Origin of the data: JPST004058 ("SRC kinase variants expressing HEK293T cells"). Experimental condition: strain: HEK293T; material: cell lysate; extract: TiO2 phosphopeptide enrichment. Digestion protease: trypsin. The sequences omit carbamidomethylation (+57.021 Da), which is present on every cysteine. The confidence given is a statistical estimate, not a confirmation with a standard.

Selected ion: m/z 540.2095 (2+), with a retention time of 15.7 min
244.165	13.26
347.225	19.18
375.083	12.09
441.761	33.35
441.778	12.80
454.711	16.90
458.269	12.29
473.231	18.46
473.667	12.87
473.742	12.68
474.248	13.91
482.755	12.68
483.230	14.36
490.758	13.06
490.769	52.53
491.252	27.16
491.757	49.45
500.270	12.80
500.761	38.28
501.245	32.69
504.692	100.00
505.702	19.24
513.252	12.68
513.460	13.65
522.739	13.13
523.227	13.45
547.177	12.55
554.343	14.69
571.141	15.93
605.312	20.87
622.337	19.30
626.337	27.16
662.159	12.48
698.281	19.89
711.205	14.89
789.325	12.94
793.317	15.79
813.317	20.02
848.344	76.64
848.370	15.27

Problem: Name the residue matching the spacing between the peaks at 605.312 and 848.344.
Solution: The step is 243.032; tyrosine (Y) with phosphorylation has residue mass 243.030 and matches it.

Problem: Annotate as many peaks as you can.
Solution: [(347.225, "y3 +SLK"), (605.312, "y5 +EE"), (848.344, "y6 +Y[+79.9663]"), (504.692, "y7++ +C"), (458.269, "y4-H2O")]

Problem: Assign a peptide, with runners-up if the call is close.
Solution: ACY[+79.9663]EESLK
Confidence: 99%

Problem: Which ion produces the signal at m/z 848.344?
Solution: m/z 848.344 corresponds to y6, i.e. the last 6 residues (YEESLK), charge 1+.

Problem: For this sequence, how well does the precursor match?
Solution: The calculated value is m/z 540.2094, and the resulting error is +0.2 ppm.

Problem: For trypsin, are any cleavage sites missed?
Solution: There are none.

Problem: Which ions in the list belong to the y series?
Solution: y3, y5, y6 and y7.